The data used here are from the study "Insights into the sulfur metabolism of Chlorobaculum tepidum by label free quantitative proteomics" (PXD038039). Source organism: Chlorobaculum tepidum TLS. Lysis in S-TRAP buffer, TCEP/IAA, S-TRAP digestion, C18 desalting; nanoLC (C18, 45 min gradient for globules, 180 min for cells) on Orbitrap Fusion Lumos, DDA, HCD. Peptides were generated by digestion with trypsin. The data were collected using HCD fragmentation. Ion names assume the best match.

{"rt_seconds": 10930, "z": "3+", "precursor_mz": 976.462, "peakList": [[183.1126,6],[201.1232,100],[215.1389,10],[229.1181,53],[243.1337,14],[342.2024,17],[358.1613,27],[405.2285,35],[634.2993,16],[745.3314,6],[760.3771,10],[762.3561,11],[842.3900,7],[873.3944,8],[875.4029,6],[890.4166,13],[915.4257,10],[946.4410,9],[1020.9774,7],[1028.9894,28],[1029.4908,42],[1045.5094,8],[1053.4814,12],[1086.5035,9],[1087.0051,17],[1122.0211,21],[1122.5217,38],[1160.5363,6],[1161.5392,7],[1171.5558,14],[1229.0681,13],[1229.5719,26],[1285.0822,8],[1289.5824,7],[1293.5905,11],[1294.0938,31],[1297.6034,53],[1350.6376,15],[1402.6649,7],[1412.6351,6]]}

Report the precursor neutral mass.
It comes to 2926.364 Da, via (m/z − 1.00728) × 3.

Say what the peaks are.
405.23: y3
634.30: y6
762.36: y7
890.42: y8
1053.48: y9
1297.60: y11
1412.64: y12
915.43: y15^2
1028.99: y17^2
1086.50: y18^2
1122.02: y19^2
1171.56: y20^2
1229.07: y21^2
1293.59: y22^2
229.12: b2
342.20: b3
745.33: y7-17
873.39: y8-17
1285.08: y22-17^2
201.12: a2
215.14: internal LE-28
243.13: internal LE
358.16: internal LED
1029.49: y17^2+i
1087.01: y18^2+i
1122.52: y19^2+i
1229.57: y21^2+i
1294.09: y22^2+i

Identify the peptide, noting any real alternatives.
DILEDVADNLFNRDPFYQQGGDMVR
Estimated confidence: high

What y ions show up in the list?
y3, y6, y7, y8, y9, y11, y12, y15, y17, y18, y19, y20, y21 and y22.

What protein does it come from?
Sulfur oxidation protein SoxB (soxB, Q8KDM5), residues 504 to 528.

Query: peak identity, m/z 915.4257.
The signal at m/z 915.4257 is annotated y15^2: the last 15 residues (FNRDPFYQQGGDMVR), charge 2+.